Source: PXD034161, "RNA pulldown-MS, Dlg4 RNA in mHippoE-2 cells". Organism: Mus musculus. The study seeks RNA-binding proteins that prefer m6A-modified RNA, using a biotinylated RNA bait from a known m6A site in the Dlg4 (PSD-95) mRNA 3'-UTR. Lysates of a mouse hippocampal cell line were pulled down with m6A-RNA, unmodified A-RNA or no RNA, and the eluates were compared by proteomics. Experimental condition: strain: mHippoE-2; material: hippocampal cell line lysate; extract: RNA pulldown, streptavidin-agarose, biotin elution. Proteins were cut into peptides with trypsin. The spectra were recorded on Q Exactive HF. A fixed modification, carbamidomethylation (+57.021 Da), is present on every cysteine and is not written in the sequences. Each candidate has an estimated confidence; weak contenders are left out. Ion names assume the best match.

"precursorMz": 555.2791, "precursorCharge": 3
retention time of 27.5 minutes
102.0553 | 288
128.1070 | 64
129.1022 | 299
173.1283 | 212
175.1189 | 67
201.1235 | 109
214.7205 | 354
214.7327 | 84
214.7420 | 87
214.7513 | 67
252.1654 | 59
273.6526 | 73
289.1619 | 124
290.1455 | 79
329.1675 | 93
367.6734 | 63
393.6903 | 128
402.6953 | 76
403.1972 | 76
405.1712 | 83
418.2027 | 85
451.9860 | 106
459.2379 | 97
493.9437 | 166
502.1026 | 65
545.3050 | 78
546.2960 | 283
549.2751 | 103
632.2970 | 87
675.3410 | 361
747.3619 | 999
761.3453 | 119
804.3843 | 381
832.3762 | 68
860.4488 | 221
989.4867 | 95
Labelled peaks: 102.0553 (imm. E), 173.1283 (int LS-CO), 175.1189 (y1), 201.1235 (int LS), 273.6526 (y4++), 289.1619 (y2), 329.1675 (y5-H2O++), 393.6903 (y6-H2O++), 402.6953 (y6++), 403.1972 (y6++ iso1), 418.2027 (y3), 459.2379 (y7++), 545.3050 (b5), 546.2960 (y4), 549.2751 (precursor-H2O+++), 675.3410 (y5), 747.3619 (b7), 804.3843 (y6), 860.4488 (b8), 989.4867 (b9)
Proposed peptides:
1. RLSSTSDIEEKENR (prob. 99%)
Share of listed intensity explained: 68%
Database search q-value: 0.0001
Protein: Protein phosphatase 1 regulatory subunit 12B (Ppp1r12b, Q8BG95)
Position in protein: 500-513
Stretches of unproven order: R1-T5, S6-D7